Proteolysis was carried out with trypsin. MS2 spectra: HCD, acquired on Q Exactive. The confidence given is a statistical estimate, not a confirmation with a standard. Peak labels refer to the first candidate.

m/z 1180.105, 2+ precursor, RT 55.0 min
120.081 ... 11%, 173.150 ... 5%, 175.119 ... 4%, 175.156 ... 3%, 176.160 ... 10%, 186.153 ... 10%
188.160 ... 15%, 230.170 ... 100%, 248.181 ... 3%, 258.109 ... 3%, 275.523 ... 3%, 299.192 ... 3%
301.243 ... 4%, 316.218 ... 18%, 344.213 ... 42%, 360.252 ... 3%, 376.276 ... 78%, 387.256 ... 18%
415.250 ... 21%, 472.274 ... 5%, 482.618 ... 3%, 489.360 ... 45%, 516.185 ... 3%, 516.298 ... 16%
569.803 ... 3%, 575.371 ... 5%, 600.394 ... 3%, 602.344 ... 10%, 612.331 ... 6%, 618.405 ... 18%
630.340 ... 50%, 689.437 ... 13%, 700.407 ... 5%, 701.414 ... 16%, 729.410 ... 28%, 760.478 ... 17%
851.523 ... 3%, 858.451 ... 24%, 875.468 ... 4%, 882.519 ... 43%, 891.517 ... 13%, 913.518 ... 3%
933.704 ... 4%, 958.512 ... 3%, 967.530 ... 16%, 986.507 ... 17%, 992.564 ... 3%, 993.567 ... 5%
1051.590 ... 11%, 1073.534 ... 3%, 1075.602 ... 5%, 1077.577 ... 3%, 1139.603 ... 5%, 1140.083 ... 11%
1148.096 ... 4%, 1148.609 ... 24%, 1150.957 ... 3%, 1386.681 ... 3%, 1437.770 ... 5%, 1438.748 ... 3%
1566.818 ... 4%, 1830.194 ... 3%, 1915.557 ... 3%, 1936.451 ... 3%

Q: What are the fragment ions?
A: 376.276 -> y1; 489.360 -> y2; 618.405 -> y3; 689.437 -> y4; 760.478 -> y5; 891.517 -> y6; 992.564 -> y7; 1139.603 -> y8; 344.213 -> b1; 415.250 -> b2; 516.298 -> b3; 630.340 -> b4; 729.410 -> b5; 858.451 -> b6; 986.507 -> b7; 1073.534 -> b8; 600.394 -> y3-H2O; 1075.602 -> y8-CH4SO; 1437.770 -> y11-CH4SO; 612.331 -> b4-H2O; 316.218 -> a1; 387.256 -> a2; 602.344 -> a4; 701.414 -> a5; 958.512 -> a7; 258.109 -> internal EQ; 120.081 -> immonium F; 230.170 -> cleaved tag

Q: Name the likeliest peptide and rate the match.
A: [TMT6plex]-NATNVEQSFM[Oxidation]TMAAEIK[TMT6plex]
Estimated probability: 0.99

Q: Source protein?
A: Ras-related protein Rab-1A (Rab1a, P62821), residues 157 to 173.